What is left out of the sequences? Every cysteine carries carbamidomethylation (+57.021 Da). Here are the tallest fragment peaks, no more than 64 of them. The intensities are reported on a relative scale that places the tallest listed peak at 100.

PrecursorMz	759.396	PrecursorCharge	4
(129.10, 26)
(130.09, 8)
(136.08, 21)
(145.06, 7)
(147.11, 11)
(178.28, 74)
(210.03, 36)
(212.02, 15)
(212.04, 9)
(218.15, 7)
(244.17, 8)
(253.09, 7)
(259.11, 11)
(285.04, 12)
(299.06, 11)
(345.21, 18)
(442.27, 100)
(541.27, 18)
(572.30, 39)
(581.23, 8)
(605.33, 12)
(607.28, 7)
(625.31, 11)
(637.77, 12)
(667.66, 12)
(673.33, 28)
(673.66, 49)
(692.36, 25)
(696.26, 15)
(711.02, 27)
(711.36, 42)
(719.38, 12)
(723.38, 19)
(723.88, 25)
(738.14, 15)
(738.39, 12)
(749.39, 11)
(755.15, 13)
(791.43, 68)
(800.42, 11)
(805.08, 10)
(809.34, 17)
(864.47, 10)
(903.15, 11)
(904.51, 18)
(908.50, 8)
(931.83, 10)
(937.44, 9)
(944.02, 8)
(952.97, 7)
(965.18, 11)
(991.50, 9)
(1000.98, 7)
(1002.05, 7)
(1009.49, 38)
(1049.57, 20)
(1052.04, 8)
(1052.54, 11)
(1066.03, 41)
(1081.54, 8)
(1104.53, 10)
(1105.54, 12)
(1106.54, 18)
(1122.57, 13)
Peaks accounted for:
- y1-H2O, 129.10
- y1-NH3, 130.09
- imm. Y, 136.08
- b2, 145.06
- y1, 147.11
- int DH, 253.09
- y3, 345.21
- y4, 442.27
- b6, 581.23
- y5, 605.33
- b19^3+, 673.33
- b19^3+ isotope, 673.66
- y6, 692.36
- b7, 696.26
- b20^3+, 711.02
- b20^3+ isotope, 711.36
- y26^4+, 723.38
- prec-NH3^4+, 755.15
- y7, 791.43
- b8, 809.34
- y23^3+, 864.47
- y8, 904.51
- y16^2+, 908.50
- y25^3+, 931.83
- b9, 937.44
- y17^2+, 944.02
- b19-NH3^2+, 1000.98
- b19^2+, 1009.49
- y19^2+, 1049.57
- b20^2+, 1066.03
- b21^2+, 1122.57
Peptide: SGPSDHDLKPNAATRDQLNIIVSYPPTK
Assignment confidence: very high
Mods: none | Elemental formula: C132H212N38O44 | Monoisotopic mass: 3033.5520 Da | Bond coverage: 17 of 27 | Taxon: Homo sapiens | Measured neutral mass: 3033.555 Da | Order not shown by the fragments: S1-G2, S4-D5, P10-N11, A13-N19, P26-T27

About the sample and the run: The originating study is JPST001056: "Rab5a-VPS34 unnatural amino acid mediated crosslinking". Sample from Homo sapiens. Recorded for this sample: material: SDS-PAGE gel band of crosslinked product (~126 kDa); treatment: crosslinking with Rab5a(Q79L)-GTP carrying BrCO6K at position 84; crosslinking partner: VPS34 complex II. Protein cleavage by trypsin. Instrument | Orbitrap Fusion Lumos.